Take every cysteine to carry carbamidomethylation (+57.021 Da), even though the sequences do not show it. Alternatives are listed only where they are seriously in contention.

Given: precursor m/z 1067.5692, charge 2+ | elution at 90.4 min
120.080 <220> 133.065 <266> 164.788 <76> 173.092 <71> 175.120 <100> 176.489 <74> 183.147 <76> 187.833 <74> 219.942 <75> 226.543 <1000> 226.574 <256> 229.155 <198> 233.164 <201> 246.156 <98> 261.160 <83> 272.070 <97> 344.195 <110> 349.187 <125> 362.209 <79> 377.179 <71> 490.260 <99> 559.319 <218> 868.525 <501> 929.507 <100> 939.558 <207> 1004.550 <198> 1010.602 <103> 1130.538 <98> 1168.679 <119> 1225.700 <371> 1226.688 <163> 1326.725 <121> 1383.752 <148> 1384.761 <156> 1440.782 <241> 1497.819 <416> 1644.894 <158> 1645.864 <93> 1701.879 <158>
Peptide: FITAGFGGGTGTGAAPVIAEIAR (high)
Modifications: none
Elemental formula: C96H152N26O29
Monoisotopic mass: 2133.1219 Da
Error: +0.9 ppm
Bonds covered: 16 of 22
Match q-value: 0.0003
Source protein: Cell division protein FtsZ (ftsZ, A0ABX5QPP8)
Protein's organism: Fervidobacterium changbaicum
Measured neutral mass: 2133.124 Da
Termini: one end was not made by the enzyme
Fragment matches:
175.120: y1
246.156: y2
559.319: y5
868.525: y8
939.558: y9
1010.602: y10
1168.679: y12
1225.700: y13
1326.725: y14
1383.752: y15
1440.782: y16
1497.819: y17
1644.894: y18
1701.879: y19
261.160: b2
362.209: b3
490.260: b5
344.195: b3-H2O
233.164: a2
173.092: internal TA
377.179: internal TAGF
120.080: imm F
1384.761: y15 13C

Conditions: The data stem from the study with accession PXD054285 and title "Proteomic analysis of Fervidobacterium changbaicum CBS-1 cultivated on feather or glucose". The biological source of the sample is Fervidobacterium changbaicum. Sample conditions: strain: CBS-1; genome: CP026721. The proteins had been digested by trypsin. The instrument was Orbitrap Exploris 480.